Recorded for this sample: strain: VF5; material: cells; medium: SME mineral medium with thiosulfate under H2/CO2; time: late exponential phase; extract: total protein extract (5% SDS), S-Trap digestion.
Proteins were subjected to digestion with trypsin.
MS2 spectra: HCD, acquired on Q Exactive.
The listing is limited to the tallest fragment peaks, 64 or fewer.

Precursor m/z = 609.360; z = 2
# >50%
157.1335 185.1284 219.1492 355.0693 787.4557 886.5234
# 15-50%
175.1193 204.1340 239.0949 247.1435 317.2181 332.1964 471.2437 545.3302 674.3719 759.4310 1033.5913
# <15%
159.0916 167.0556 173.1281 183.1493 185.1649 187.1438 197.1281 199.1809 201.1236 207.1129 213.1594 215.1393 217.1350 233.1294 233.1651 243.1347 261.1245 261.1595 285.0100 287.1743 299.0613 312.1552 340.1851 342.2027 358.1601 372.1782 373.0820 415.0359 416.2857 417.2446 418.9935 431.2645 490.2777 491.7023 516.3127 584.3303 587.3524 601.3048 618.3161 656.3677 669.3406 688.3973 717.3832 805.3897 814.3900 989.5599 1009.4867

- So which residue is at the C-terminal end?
  The residue is lysine (K).

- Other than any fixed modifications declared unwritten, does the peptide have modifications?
  No, nothing to report.

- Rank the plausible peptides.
  ALFVLEEVLGK, 99%

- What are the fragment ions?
  204.1340 y2
317.2181 y3
416.2857 y4
545.3302 y5
674.3719 y6
787.4557 y7
886.5234 y8
1033.5913 y9
185.1284 b2
332.1964 b3
431.2645 b4
157.1335 a2
185.1649 int. VL-28
213.1594 int. VL
215.1393 int. LE-28
219.1492 int. FV-28
233.1651 int. LF-28
243.1347 int. LE
247.1435 int. FV
261.1595 int. LF
342.2027 int. VLE
358.1601 int. EEV
372.1782 int. LEE
471.2437 int. VLEE

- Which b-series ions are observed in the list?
  b2, b3 and b4.